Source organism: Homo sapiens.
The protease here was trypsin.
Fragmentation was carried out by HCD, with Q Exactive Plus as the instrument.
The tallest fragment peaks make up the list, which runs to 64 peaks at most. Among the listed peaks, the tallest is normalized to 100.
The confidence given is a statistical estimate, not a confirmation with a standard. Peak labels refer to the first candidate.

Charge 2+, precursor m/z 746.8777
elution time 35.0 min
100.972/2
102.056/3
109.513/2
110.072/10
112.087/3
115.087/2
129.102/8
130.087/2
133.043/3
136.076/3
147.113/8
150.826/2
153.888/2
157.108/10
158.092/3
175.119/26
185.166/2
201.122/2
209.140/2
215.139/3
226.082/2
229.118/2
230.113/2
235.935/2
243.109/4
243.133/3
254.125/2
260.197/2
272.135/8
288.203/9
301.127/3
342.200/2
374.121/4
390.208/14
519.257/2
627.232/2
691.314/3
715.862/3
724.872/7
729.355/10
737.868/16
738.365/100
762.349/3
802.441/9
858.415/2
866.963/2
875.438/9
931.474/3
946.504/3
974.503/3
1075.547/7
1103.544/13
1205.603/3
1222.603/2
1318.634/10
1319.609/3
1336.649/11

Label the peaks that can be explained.
738.365 [p-NH3^2]; 175.119 [y1]; 737.868 [p-H2O^2]; 390.208 [y3]; 1103.544 [b9]; 1336.649 [y11]; 157.108 [y1-H2O]; 1318.634 [b11]; 802.441 [y7]; 875.438 [b7]; 272.135 [y2-NH3]; 1075.547 [a9]; 243.109 [NQ internal]; 691.314 [b5]; 112.087 [imm(R-NH3)]; 1319.609 [y11-NH3]; 974.503 [b8]; 931.474 [y8]; 158.092 [y1-NH3]; 102.056 [imm(E)]; 136.076 [imm(Y)]; 946.504 [a8]; 762.349 [b6]; 254.125 [b2-NH3]; 1222.603 [y10]; 858.415 [b7-NH3]; 201.122 [VE-CO internal]; 229.118 [VE internal]; 519.257 [y4]; 342.200 [LVE internal]

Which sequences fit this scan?
- RNQYEALVETNR (99%)

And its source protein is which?
Keratin, type I cuticular Ha3-II (KRT33B, Q14525), residues 229 to 240.

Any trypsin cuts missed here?
Yes: after R1 (1 in all).

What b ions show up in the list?
b5, b6, b7, b8, b9 and b11.

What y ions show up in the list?
y1, y3, y4, y7, y8, y10 and y11.